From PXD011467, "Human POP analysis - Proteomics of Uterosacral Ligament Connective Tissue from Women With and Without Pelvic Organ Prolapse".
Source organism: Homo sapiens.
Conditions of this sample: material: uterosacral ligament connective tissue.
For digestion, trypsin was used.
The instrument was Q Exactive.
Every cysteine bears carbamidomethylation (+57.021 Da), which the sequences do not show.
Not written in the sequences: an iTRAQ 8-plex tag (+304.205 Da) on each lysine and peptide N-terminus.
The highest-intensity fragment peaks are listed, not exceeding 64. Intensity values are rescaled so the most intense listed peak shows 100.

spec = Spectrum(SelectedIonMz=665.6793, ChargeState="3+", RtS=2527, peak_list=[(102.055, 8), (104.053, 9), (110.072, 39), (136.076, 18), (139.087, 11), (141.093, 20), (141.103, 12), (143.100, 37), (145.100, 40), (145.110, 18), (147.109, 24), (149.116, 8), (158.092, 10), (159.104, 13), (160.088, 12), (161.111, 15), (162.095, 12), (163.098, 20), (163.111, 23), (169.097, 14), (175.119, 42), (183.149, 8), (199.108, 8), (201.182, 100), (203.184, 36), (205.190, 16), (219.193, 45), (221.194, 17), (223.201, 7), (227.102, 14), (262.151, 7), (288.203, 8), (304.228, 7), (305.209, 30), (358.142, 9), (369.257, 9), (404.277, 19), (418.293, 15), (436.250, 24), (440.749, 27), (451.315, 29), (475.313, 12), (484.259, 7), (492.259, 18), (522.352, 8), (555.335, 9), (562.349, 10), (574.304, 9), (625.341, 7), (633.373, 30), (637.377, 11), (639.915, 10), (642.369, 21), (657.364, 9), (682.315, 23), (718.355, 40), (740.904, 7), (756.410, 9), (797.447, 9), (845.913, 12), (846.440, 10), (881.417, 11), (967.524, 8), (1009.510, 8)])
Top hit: MMDKYPEMVSR
Chance of being right: 0.99
Also possible: none in contention
Mods: only the fixed ones; Molecular formula: C72[13C]14H143N21[15N]2O24S3; Monoisotopic mass: 1994.0249 Da; Precursor error: -4.4 ppm; Matched intensity: 19%; Bonds covered: 7 of 10; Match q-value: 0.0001; Organism: Homo sapiens; Measured neutral mass: 1994.016 Da
Fragment annotation:
175.12,y1
718.36,y6
436.25,b1
682.32,b3
136.08,Y immonium
492.26,y4
881.42,y7
158.09,y1-17
657.36,y8^2
104.05,M immonium
102.06,E immonium
262.15,y2